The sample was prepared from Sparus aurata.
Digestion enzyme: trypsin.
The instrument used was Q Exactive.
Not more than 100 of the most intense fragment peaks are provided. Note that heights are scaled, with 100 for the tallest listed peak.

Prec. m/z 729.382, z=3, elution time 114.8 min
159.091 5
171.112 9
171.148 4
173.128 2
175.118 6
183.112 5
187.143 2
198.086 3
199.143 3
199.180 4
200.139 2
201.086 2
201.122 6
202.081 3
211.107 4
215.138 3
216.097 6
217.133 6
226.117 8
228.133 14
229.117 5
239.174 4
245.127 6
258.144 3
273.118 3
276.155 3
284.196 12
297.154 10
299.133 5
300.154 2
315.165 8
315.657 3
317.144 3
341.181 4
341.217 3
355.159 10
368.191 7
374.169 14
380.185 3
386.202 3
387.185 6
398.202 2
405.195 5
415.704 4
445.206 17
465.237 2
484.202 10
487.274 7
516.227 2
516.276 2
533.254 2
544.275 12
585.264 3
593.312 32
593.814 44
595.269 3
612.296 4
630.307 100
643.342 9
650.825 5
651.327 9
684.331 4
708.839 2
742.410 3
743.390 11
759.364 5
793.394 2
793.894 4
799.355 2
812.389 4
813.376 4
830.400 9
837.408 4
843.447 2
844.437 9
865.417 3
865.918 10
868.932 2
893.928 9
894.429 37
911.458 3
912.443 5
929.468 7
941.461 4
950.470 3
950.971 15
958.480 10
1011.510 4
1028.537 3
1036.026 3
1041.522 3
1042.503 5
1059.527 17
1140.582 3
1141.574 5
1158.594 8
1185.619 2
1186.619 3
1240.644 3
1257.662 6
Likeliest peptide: INSAPFEAVVVTNTIPQEEK
Conf.: 99%
Chemical formula: C97H156N24O33; Share of listed intensity explained: 63%; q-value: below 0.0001; From protein: ribose-phosphate diphosphokinase (LOC115577330, A0A671XCG2); Organism: Sparus aurata; Precursor neutral mass: 2185.124 Da; Stretches of unproven order: I1-N2, P5-E7, E19-K20
Matched peaks: int AV at 171.112 | int VV-CO at 171.148 | int VT-CO at 173.128 | int VT-H2O at 183.112 | int TI-CO at 187.143 | int TN-H2O at 198.086 | int VV at 199.143 | a2 at 200.139 | int EA at 201.086 | int VT at 201.122 | int NS at 202.081 | b2-NH3 at 211.107 | int TI at 215.138 | int TN at 216.097 | int PF-CO at 217.133 | int PQ at 226.117 | b2 at 228.133 | int PF at 245.127 | y2-H2O at 258.144 | int NSA at 273.118 | y2 at 276.155 | b3-H2O at 297.154 | int TNT-H2O at 299.133 | int EAV at 300.154 | b3 at 315.165 | y5^2 at 315.657 | int TNT at 317.144 | int PQE at 355.159 | b4-H2O at 368.191 | int PFE at 374.169 | b4 at 386.202 | y3-H2O at 387.185 | y3 at 405.195 | int APFE at 445.206 | int PQEE at 484.202 | y4-NH3 at 516.227 | y4 at 533.254 | int PFEAV at 544.275 | y5-H2O at 612.296 | y5 at 630.307 | int PFEAVV at 643.342 | y6 at 743.390 | b7 at 759.364 | b8-H2O at 812.389 | b8-NH3 at 813.376 | b8 at 830.400 | y7 at 844.437 | b9-H2O at 911.458 | b9-NH3 at 912.443 | b9 at 929.468 | y8-NH3 at 941.461 | y8 at 958.480 | b10-NH3 at 1011.510 | b10 at 1028.537 | y9-H2O at 1041.522 | y9-NH3 at 1042.503 | y9 at 1059.527 | y10-H2O at 1140.582 | y10-NH3 at 1141.574 | y10 at 1158.594 | y11-NH3 at 1240.644 | y11 at 1257.662